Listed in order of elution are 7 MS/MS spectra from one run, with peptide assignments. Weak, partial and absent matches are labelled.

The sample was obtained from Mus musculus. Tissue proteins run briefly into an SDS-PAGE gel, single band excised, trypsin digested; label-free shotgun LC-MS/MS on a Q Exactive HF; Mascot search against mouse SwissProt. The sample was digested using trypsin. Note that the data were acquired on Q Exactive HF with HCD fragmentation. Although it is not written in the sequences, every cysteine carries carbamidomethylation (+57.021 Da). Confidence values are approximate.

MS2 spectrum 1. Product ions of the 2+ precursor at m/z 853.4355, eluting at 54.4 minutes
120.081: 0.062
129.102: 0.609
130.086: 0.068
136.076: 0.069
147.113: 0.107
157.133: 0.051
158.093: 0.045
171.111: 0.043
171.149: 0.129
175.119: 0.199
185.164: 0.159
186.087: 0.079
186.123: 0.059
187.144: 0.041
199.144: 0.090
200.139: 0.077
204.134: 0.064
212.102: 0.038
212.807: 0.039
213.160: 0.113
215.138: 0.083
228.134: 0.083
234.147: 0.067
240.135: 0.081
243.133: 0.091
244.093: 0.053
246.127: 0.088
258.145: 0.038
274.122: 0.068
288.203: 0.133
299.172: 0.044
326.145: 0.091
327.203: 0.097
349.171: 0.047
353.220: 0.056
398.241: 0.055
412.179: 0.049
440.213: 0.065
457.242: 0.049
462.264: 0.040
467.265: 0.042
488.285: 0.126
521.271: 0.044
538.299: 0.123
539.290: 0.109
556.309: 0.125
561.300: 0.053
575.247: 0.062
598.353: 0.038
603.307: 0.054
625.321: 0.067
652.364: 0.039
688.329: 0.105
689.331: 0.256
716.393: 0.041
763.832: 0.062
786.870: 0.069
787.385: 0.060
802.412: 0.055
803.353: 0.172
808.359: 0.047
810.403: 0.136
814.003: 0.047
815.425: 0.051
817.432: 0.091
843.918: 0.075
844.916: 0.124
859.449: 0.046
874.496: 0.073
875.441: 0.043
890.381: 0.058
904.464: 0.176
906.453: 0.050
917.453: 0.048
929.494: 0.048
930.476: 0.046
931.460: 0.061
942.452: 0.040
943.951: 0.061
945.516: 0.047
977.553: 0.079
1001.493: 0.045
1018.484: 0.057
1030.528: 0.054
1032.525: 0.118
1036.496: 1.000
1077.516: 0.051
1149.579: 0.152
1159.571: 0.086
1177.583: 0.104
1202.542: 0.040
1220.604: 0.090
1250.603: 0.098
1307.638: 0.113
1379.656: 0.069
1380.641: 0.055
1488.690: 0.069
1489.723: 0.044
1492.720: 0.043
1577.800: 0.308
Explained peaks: {"y(1)": 147.113, "y(2)": 204.134, "y(7)": 689.331, "y(8)": 802.412, "y(9)": 931.460, "y(10)": 1030.528, "y(11)": 1177.583, "b(2)": 244.093, "y(1)-18": 129.102, "y(1)-17": 130.086, "y(2)-18": 186.123, "y(6)-17": 575.247, "y(11)-18": 1159.571, "precursor-18^2+": 843.918, "immonium F": 120.081}
Call: QDVGKFVELPGAEMGK selected as M+1
Confidence in the match: highly likely

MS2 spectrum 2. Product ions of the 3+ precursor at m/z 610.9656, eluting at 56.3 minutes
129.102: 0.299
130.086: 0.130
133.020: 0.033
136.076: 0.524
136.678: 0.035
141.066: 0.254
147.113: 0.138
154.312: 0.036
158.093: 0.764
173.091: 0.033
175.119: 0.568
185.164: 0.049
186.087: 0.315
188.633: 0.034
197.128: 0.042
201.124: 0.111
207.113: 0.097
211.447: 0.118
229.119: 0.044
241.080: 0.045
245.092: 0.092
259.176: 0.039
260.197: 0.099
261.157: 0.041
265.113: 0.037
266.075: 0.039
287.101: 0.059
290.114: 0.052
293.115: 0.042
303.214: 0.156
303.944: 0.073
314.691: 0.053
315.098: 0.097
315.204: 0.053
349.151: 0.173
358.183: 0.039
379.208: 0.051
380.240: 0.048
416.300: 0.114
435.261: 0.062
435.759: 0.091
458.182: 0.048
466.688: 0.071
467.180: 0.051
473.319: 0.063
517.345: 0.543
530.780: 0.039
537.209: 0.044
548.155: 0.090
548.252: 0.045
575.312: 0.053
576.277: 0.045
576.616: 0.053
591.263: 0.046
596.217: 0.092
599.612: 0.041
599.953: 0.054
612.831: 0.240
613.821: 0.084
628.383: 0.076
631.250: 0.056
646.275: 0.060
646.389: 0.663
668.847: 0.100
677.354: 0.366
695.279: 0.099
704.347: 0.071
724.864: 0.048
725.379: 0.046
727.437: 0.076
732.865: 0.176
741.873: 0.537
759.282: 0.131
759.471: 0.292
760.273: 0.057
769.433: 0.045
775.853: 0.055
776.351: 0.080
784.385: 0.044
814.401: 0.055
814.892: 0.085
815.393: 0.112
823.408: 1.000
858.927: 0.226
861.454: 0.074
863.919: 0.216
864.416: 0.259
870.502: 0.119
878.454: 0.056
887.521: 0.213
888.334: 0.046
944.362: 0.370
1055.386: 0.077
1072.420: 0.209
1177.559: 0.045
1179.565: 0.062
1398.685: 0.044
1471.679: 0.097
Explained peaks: {"y(1)": 175.119, "y(2)": 303.214, "y(3)": 416.300, "y(4)": 517.345, "y(4)^2+": 259.176, "y(5)": 646.389, "y(6)": 759.471, "y(6)^2+": 380.240, "y(7)": 887.521, "y(10)^2+": 612.831, "y(11)^2+": 677.354, "y(12)^2+": 741.873, "y(13)^2+": 823.408, "y(14)^2+": 858.927, "b(2)": 186.087, "b(3)": 349.151, "b(8)": 944.362, "b(9)": 1072.420, "y(5)-18": 628.383, "y(5)-18^2+": 314.691, "y(7)-17": 870.502, "y(7)-18^2+": 435.261, "y(7)-17^2+": 435.759, "y(11)-17^2+": 668.847, "y(12)-18^2+": 732.865, "y(13)-18^2+": 814.401, "y(13)-17^2+": 814.892, "b(9)-17": 1055.386, "a(2)": 158.093, "internal SL": 201.124, "internal D(na)Q": 266.075, "internal YE": 293.115, "immonium Y": 136.076, "y(13)-17^2+ isotope": 815.393}
Call: NAYEESLDQLETLKR and a sodium ion in place of a proton (+21.982 Da), position not fixed by the fragments
Confidence in the match: highly likely

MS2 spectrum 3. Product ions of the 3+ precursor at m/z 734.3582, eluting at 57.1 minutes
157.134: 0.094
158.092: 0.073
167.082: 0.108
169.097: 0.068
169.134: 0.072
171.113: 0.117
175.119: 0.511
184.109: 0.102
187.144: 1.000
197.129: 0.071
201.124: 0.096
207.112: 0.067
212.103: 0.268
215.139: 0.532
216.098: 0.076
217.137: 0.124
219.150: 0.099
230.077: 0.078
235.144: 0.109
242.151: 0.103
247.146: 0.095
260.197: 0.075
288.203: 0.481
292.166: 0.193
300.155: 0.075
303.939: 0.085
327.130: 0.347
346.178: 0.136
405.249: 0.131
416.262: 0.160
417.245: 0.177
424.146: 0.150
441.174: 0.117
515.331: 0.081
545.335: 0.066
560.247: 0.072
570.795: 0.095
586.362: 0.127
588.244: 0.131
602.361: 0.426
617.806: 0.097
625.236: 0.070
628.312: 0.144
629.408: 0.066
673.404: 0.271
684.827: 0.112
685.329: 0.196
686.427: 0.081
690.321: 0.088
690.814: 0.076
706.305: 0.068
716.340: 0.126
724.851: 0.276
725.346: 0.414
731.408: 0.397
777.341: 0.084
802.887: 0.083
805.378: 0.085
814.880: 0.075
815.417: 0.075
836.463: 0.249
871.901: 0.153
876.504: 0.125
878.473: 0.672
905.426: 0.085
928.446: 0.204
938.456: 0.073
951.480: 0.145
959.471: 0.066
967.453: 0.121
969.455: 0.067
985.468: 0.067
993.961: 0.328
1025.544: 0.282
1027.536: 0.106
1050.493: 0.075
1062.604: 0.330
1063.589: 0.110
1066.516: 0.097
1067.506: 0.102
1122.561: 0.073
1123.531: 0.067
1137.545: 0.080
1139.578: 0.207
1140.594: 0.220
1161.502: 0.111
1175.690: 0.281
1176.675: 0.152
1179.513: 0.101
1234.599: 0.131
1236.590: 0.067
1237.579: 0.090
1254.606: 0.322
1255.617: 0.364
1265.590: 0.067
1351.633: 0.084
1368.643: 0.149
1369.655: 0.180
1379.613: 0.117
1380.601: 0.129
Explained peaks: {"y(1)": 175.119, "y(3)": 416.262, "y(4)": 515.331, "y(5)": 586.362, "y(6)": 673.404, "y(7)": 836.463, "y(8)": 951.480, "y(9)": 1066.516, "y(10)": 1137.545, "y(11)": 1234.599, "y(11)^2+": 617.806, "y(14)^2+": 814.880, "y(15)^2+": 871.901, "y(16)^2+": 928.446, "y(17)^2+": 993.961, "y(18)^2+": 1050.493, "b(2)": 215.139, "b(3)": 346.178, "b(8)": 967.453, "y(1)-17": 158.092, "b(2)-18": 197.129, "b(6)-17": 685.329, "a(2)": 187.144}
Call: TLMLNEDKPADDYSAVLQR with a sodium ion in place of a proton (+21.982 Da); the site is not settled
Confidence in the match: highly likely

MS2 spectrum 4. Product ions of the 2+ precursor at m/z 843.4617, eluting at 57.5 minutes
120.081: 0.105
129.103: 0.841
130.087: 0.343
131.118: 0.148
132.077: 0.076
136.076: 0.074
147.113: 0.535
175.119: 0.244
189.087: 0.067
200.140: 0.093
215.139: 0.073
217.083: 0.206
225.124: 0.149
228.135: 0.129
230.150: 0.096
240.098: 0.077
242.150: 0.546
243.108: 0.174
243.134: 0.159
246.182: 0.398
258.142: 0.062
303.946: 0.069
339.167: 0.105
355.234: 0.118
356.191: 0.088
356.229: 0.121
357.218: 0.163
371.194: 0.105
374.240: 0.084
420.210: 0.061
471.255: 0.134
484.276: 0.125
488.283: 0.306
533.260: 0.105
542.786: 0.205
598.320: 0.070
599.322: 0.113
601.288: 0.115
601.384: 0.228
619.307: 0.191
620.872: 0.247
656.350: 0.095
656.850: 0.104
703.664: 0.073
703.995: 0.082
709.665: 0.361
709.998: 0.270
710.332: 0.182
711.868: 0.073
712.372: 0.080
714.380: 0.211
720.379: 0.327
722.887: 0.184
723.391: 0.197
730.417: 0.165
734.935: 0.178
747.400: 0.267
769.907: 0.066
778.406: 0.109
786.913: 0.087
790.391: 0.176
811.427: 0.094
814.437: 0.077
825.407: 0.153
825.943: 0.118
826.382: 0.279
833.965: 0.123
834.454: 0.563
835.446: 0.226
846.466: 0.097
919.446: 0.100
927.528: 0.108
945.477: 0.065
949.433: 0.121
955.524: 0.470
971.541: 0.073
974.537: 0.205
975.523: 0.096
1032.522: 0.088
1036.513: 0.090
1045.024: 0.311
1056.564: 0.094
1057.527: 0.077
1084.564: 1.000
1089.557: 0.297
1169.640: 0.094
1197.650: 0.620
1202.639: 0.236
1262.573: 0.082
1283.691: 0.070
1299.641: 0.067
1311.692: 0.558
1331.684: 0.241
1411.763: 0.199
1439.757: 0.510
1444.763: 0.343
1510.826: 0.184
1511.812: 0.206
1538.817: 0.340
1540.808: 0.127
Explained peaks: {"y(1)": 175.119, "y(5)": 619.307, "y(6)": 747.400, "y(7)": 846.466, "y(8)": 974.537, "y(9)": 1089.557, "y(10)": 1202.639, "y(11)": 1331.684, "y(12)": 1444.763, "y(12)^2+": 722.887, "y(13)^2+": 786.913, "b(2)": 242.150, "b(3)": 355.234, "b(4)": 484.276, "b(11)": 1283.691, "b(13)": 1511.812, "y(5)-18": 601.288, "y(12)-17^2+": 714.380, "y(13)-17^2+": 778.406, "b(2)-17": 225.124, "precursor-18^2+": 834.454, "internal QVK": 356.229, "internal QLE": 371.194, "internal N(deam)QVK": 471.255, "y(12)^2+ isotope": 723.391}
Call: IQLELN(deam)QVKSEIDR
Confidence in the match: more likely than not
Alternative assignments: IQLELNQ(deam)VKSEIDR (less likely)

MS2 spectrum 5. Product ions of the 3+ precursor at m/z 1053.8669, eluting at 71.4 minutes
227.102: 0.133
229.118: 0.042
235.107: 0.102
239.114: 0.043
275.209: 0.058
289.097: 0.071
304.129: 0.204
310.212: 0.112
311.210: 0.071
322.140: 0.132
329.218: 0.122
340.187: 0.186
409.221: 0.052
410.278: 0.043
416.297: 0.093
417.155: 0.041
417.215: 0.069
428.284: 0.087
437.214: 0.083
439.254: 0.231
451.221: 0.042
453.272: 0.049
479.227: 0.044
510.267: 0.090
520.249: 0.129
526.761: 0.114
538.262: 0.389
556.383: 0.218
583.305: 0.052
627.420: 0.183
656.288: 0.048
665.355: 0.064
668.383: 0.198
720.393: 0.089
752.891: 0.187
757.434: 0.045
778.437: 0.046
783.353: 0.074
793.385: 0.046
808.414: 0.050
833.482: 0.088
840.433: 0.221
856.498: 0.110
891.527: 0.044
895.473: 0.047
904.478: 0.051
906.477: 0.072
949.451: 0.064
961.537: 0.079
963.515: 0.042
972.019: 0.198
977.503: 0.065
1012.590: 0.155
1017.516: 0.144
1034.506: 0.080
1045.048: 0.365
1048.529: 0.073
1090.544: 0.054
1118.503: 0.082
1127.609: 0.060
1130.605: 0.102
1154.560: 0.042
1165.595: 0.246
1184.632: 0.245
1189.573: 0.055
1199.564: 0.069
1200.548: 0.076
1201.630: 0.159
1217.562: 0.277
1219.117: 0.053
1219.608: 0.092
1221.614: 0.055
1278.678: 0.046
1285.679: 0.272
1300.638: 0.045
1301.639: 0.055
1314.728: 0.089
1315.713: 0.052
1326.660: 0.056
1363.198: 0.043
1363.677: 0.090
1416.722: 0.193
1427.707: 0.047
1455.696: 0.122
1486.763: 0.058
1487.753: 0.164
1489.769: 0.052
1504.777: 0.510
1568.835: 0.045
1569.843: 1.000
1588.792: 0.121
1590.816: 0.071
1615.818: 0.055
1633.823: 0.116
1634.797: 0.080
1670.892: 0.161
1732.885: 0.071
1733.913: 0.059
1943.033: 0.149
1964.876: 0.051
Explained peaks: {"y(3)": 416.297, "y(5)": 668.383, "y(7)": 840.433, "y(9)^2+": 526.761, "y(10)": 1165.595, "y(10)^2+": 583.305, "y(11)": 1278.678, "y(13)": 1504.777, "y(13)^2+": 752.891, "y(14)": 1633.823, "y(15)": 1732.885, "y(17)": 1943.033, "y(17)^2+": 972.019, "y(24)^2+": 1363.198, "b(2)": 235.107, "b(3)": 322.140, "b(10)": 1118.503, "b(11)": 1217.562, "b(13)": 1427.707, "y(9)-18": 1034.506, "y(13)-18": 1486.763, "y(13)-17": 1487.753, "y(14)-18": 1615.818, "y(14)-18^2+": 808.414, "y(17)-17^2+": 963.515, "y(27)-18^2+": 1489.769, "b(3)-18": 304.129, "b(4)-18": 417.215, "b(11)-18": 1199.564, "b(11)-17": 1200.548, "a(11)": 1189.573, "internal IVP": 310.212, "internal PEI": 340.187, "internal CQQ": 417.155, "internal PIVE": 439.254, "internal PEIL": 453.272, "internal PIVEPE": 665.355}
Call: YASICQQN(-nh3)GIVPIVEPEILPDGDHDLKR
Confidence in the match: about even
Alternative assignments: YASICQQ(-nh3)NGIVPIVEPEILPDGDHDLKR (less likely); YASICQ(-nh3)QNGIVPIVEPEILPDGDHDLKR (less likely)

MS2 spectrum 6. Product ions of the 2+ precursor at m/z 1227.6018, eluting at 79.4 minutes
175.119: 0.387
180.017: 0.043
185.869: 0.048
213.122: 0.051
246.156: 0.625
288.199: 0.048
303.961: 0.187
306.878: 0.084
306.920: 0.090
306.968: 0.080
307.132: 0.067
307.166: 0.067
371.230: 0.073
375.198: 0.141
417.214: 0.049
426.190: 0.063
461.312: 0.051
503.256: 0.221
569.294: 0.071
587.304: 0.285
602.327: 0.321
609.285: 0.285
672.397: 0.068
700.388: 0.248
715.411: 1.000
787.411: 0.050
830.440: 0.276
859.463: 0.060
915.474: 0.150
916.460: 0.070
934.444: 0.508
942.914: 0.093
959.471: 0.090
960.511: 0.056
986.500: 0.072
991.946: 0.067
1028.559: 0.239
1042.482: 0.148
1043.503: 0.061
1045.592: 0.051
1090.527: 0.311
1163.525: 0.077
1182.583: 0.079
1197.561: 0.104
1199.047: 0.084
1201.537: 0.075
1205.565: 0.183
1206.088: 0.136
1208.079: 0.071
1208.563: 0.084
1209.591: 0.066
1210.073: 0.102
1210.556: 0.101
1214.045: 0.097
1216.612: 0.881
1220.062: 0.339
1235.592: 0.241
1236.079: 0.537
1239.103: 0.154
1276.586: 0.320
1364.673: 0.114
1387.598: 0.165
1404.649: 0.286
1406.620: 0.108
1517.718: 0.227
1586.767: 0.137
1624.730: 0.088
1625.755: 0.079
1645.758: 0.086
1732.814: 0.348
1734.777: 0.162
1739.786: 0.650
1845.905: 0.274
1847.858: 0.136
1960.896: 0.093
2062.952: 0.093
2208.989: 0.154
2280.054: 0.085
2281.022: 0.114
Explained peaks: no assignments
Call: unassigned

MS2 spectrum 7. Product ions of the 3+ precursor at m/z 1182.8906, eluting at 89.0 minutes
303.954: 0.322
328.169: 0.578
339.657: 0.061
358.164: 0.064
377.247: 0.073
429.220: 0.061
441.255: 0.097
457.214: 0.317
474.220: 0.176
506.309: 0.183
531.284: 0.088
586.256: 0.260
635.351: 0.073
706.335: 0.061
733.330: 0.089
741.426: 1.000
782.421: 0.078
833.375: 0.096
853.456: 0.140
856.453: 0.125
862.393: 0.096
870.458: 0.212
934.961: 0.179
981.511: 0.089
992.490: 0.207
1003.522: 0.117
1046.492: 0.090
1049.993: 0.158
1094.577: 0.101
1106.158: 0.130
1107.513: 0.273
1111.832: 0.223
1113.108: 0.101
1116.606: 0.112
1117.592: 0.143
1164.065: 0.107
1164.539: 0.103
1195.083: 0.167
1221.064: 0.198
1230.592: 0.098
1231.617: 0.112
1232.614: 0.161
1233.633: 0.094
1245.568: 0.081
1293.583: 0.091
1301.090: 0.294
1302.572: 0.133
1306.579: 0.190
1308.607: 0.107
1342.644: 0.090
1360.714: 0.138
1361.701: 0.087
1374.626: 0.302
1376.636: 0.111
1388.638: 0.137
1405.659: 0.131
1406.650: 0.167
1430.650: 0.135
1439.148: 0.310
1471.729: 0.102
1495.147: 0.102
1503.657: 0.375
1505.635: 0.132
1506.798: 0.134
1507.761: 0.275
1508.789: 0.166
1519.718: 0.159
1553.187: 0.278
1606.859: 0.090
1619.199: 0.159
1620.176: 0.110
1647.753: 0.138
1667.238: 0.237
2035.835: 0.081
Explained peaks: {"y(4)": 506.309, "y(5)": 635.351, "y(6)": 782.421, "y(7)": 853.456, "y(8)": 981.511, "y(14)^2+": 870.458, "y(15)^2+": 934.961, "y(16)^2+": 992.490, "y(17)^2+": 1049.993, "y(18)^2+": 1107.513, "y(19)^2+": 1164.065, "y(20)^2+": 1221.064, "y(21)^2+": 1301.090, "y(22)^2+": 1374.626, "y(23)^2+": 1439.148, "y(24)^2+": 1503.657, "y(25)^2+": 1553.187, "y(27)^2+": 1667.238, "y(27)^3+": 1111.832, "b(4)": 441.255, "y(24)-17^2+": 1495.147, "b(12)-17": 1430.650, "internal VPM": 328.169, "internal VEE": 358.164, "internal PMVE": 457.214, "internal PMVEE": 586.256}
Call: LVPMVEEFCNLDDDELRESCLQAFEAFLR selected as M+1
Confidence in the match: almost certain